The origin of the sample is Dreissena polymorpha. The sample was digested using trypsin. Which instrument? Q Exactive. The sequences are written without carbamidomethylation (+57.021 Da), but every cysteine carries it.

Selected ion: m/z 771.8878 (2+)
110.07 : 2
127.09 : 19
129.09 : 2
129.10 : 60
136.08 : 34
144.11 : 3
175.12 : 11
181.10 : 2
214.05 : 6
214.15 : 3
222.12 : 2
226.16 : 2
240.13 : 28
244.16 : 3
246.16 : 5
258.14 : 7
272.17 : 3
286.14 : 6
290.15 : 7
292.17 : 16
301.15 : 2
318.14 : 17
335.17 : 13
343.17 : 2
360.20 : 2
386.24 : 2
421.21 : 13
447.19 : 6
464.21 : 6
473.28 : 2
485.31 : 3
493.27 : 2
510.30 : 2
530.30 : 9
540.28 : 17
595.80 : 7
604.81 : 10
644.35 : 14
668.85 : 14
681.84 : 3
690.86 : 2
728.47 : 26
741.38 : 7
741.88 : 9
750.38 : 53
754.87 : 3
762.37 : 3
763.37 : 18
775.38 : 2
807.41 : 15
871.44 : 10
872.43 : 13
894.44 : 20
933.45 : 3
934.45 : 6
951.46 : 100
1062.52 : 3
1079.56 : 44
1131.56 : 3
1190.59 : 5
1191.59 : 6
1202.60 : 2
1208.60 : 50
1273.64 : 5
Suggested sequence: YK[+43.0058]EKGSYNGLNAR
Chance of being right: 0.55
Other contenders: [+43.0058]-YKEKGSYNGLNAR (0.30)
Same sequence; the site is what is uncertain.
Observed mass: 1541.761 Da
Peak labels (top candidate): 175.12 = y(1), 246.16 = y(2), 360.20 = y(3), 473.28 = y(4), 530.30 = y(5), 644.35 = y(6), 807.41 = y(7), 894.44 = y(8), 951.46 = y(9), 1079.56 = y(10), 540.28 = y(10)^2+, 1208.60 = y(11), 604.81 = y(11)^2+, 335.17 = b(2), 464.21 = b(3), 343.17 = y(3)-NH3, 933.45 = y(9)-H2O, 1062.52 = y(10)-NH3, 1190.59 = y(11)-H2O, 1191.59 = y(11)-NH3, 595.80 = y(11)-H2O^2+, 681.84 = y(12)-NH3^2+, 318.14 = b(2)-NH3, 447.19 = b(3)-NH3, 763.37 = prec-NH3^2+, 240.13 = EK-H2O internal, 258.14 = EK internal, 301.15 = K[+43.0058]E internal, 136.08 = imm. Y